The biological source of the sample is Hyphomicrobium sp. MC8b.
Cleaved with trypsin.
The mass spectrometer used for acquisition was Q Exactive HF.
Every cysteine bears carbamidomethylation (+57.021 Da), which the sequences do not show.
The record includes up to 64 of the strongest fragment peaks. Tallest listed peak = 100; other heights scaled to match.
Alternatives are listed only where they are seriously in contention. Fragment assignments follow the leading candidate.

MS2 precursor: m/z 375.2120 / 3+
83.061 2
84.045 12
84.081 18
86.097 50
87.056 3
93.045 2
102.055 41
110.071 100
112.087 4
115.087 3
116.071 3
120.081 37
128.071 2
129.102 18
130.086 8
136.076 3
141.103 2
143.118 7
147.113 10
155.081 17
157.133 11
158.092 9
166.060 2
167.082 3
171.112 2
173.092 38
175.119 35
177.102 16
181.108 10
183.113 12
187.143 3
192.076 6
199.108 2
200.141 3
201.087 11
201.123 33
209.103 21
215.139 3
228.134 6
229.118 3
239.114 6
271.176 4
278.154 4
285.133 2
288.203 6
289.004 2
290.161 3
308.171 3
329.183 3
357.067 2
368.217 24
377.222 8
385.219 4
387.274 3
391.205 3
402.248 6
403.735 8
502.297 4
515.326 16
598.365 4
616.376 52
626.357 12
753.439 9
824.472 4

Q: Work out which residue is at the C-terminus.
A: Arginine, R.

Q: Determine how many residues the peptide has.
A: 10 amino acid residues.

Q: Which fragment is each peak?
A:
175.12,y1
288.20,y2
402.25,y3
515.33,y4
616.38,y5
753.44,y6
377.22,y6^2
824.47,y7
201.09,b2
158.09,y1-NH3
271.18,y2-NH3
385.22,y3-NH3
598.37,y5-H2O
368.22,y6-H2O^2
403.74,y7-H2O^2
173.09,a2
143.12,internal VA-CO
171.11,internal VA
181.11,internal AH-CO
187.14,internal TL-CO
200.14,internal LN-CO
201.12,internal EV-CO
209.10,internal AH
215.14,internal TL
228.13,internal LN
229.12,internal EV
239.11,internal HT
308.17,internal VAH
329.18,internal TLN
84.05,imm. E-H2O
86.10,imm. L/I
87.06,imm. N
102.06,imm. E
110.07,imm. H
112.09,imm. R-NH3

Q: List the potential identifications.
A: AEVAHTLNLR
How sure: firm, 99%

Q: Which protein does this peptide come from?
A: Ribosome-binding factor A (rbfA, N0BIN8, Hyphomicrobium denitrificans), residues 89 to 98.

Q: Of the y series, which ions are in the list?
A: y1, y2, y3, y4, y5, y6 and y7.